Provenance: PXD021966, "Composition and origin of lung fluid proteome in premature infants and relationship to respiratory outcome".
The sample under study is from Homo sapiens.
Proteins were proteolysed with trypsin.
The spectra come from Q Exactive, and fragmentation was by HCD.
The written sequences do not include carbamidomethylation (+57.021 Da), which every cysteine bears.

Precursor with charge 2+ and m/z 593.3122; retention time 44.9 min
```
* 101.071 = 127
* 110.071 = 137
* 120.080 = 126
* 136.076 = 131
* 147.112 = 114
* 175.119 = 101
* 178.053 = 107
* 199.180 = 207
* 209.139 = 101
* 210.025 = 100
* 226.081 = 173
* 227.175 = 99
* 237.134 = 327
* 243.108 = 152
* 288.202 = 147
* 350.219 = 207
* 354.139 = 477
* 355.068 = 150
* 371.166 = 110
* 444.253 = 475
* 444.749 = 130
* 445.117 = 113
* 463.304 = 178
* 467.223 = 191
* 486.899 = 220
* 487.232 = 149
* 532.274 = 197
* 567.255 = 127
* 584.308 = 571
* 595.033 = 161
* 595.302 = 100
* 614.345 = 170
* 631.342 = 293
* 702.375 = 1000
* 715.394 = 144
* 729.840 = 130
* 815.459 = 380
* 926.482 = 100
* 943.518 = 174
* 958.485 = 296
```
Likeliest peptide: QNQIAVDEIR
Confidence in the match: near certain
Modified residues: none | Molecular formula: C49H84N16O18 | Calculated monoisotopic mass: 1184.6149 Da | Precursor mass error: -4.3 ppm | Explained intensity: 49% | Precursor neutral mass: 1184.610 Da | Order not fixed by the main ion series: Q1-N2, D7-E8
What each peak is:
m/z 175.119: y_1
m/z 288.202: y_2
m/z 532.274: y_4
m/z 631.342: y_5
m/z 702.375: y_6
m/z 815.459: y_7
m/z 943.518: y_8
m/z 243.108: b_2
m/z 371.166: b_3
m/z 226.081: b_2-NH3
m/z 354.139: b_3-NH3
m/z 467.223: b_4-NH3
m/z 101.071: a_1
m/z 584.308: precursor-H2O++